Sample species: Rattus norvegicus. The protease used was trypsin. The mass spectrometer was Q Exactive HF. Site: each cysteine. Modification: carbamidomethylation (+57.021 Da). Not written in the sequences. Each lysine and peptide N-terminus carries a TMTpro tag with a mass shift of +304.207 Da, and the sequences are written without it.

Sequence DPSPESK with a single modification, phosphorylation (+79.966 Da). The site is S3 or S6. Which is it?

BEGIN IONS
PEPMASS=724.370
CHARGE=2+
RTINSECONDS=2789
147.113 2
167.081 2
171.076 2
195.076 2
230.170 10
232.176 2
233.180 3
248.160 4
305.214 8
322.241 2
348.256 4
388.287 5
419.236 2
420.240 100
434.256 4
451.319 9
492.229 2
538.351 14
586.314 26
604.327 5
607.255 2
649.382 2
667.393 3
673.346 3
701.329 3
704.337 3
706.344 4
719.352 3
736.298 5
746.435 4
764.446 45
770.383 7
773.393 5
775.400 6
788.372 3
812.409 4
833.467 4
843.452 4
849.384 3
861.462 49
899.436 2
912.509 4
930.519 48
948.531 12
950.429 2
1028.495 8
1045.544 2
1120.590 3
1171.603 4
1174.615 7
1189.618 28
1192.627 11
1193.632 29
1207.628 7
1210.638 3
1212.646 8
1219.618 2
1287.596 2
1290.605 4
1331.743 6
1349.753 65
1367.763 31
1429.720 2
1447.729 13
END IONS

Ion(s) y2 at 538.351, y3 at 667.393 and y4 at 764.446: match for S3, no match for S6. The modification sits at S3, so the peptide is DPS[+79.9663]PESK.

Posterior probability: 99%
Assignments: 451.319 y1 | 538.351 y2 | 667.393 y3 | 764.446 y4 | 1028.495 y6 | 420.240 b1 | 649.382 y3-H2O | 746.435 y4-H2O | 833.467 y5-H3PO4 | 930.519 y6-H3PO4 | 586.314 b3-H3PO4 | 812.409 b5-H3PO4 | 899.436 b6-H3PO4 | 1447.729 precursor | 305.214 cleaved tag